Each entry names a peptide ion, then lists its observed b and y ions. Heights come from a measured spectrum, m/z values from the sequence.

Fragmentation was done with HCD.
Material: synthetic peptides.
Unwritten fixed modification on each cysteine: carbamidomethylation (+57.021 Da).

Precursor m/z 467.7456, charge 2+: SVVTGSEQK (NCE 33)
649.315|100 <y6>
748.384|87 <y7>
187.108|79 <b2>
548.267|54 <y5>
275.171|23 <y2>
147.113|19 <y1>
491.246|17 <y4>
286.176|6 <b3>
325.161|2 <y6^2+>
374.695|1 <y7^2+>
387.224|1 <b4>
847.452|1 <y8>

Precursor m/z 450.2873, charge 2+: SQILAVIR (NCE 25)
216.098|100 <b2>
684.477|94 <y6>
571.393|78 <y5>
458.309|38 <y4>
329.182|25 <b3>
387.271|10 <y3>
442.266|4 <b4>
288.203|4 <y2>
175.119|4 <y1>
342.742|1 <y6^2+>
513.303|1 <b5>
286.200|1 <y5^2+>
406.771|1 <y7^2+>
612.372|1 <b6>
812.535|1 <y7>
725.456|1 <b7>

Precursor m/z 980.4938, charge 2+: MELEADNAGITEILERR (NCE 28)
636.357|100 <y11^2+>
850.452|30 <y15^2+>
729.389|21 <y13^2+>
331.220|14 <y2>
175.119|8 <y1>
261.090|2 <b2>
874.361|2 <b8>
693.870|2 <y12^2+>
793.910|2 <y14^2+>
579.336|2 <y10^2+>
689.281|2 <b6>
503.217|2 <b4>
374.174|1 <b3>

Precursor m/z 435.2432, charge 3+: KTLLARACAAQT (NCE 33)
120.066|100 <y1>
493.284|52 <b9^2+>
457.766|49 <b8^2+>
528.803|36 <b10^2+>
1056.598|14 <b10>
230.150|10 <b2>
343.234|8 <b3>
377.750|6 <b7^2+>
985.561|6 <b9>
592.832|3 <b11^2+>
248.124|3 <y2>
683.456|3 <b6>
914.524|3 <b8>
754.493|2 <b7>
456.318|2 <b4>
527.355|2 <b5>
342.232|1 <b6^2+>
1074.572|1 <y10>

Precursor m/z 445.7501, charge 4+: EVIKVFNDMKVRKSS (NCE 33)
655.848|100 <y11^2+>
606.314|86 <y10^2+>
418.245|79 <y7^2+>
576.346|71 <y5>
532.779|69 <y9^2+>
106.050|66 <y1>
475.758|37 <y8^2+>
480.266|34 <y12^3+>
704.441|33 <y6>
352.724|33 <y6^2+>
719.895|28 <y12^2+>
321.177|19 <y3>
835.482|16 <y7>
517.961|15 <y13^3+>
193.082|15 <y2>
477.278|13 <y4>
279.165|12 <y7^3+>
229.118|11 <b2>
1064.552|10 <y9>
776.437|8 <y13^2+>

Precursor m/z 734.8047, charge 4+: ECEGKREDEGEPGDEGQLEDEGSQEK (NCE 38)
792.337|100 <y7>
921.380|84 <y8>
548.267|81 <y5>
794.813|75 <b14^2+>
1319.517|66 <b11>
677.310|54 <y6>
660.262|52 <b11^2+>
1034.464|41 <y9>
491.246|31 <y4>
276.155|25 <y2>
290.081|24 <b2>
404.214|17 <y3>
951.874|17 <b17^2+>
859.334|17 <b15^2+>
1004.410|17 <b8>
737.299|16 <b13^2+>
887.845|16 <b16^2+>
147.113|15 <y1>
1190.474|11 <b10>
1133.453|10 <b9>
567.230|8 <b9^2+>
708.788|7 <b12^2+>
889.383|6 <b7>
419.123|6 <b3>
595.741|5 <b10^2+>
760.341|5 <b6>
502.709|4 <b8^2+>
873.869|4 <y16^2+>
1473.591|2 <b13>

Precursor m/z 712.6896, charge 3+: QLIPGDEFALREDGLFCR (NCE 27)
891.417|100 <y15^2+>
242.150|18 <b2>
947.959|16 <y16^2+>
355.234|14 <b3>
842.891|6 <y14^2+>
756.867|5 <y12^2+>
652.324|4 <y5>
692.346|3 <y11^2+>
814.380|2 <y13^2+>
1004.501|1 <y17^2+>
618.811|1 <y10^2+>
175.119|1 <y1>
767.350|1 <y6>
526.751|1 <y8^2+>
583.293|1 <y9^2+>
482.218|1 <y3>
896.393|1 <y7>
685.359|1 <b12^2+>